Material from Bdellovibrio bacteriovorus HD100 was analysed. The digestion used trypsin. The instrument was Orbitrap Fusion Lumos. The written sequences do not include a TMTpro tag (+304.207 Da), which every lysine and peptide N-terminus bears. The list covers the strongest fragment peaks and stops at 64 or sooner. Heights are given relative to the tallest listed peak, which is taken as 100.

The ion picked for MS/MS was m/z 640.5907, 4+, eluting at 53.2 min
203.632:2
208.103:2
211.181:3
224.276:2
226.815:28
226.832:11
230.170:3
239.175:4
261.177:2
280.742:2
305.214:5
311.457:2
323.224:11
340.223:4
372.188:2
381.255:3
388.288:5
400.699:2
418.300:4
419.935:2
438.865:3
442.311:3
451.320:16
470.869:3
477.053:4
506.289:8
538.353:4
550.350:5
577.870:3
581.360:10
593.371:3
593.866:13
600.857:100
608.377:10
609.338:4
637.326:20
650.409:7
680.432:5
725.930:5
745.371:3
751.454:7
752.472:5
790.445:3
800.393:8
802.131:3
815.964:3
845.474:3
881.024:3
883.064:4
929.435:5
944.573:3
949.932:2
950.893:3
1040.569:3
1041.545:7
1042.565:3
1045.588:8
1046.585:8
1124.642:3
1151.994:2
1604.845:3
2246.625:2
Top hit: SNMYEESDLSSEKK (confident)
Modified residues: only the fixed ones | Elemental formula: C91[13C]21H182N20[15N]6O38S | Theoretical neutral mass: 2558.3356 Da | Explained intensity: 23% | Bonds covered: 9 of 13 | Species: Bdellovibrio bacteriovorus | Observed mass: 2558.334 Da | Order taken from the database: S1-N2, E6-D8, S11-E12
Annotated peaks:
b3 637.326
y1 451.320
y5++ 593.866
b2 506.289
b4 800.393
y6++ 650.409
b5 929.435
y4++ 550.350
tag ion 305.214
a3 609.338
y9++ 815.964
y2++ 442.311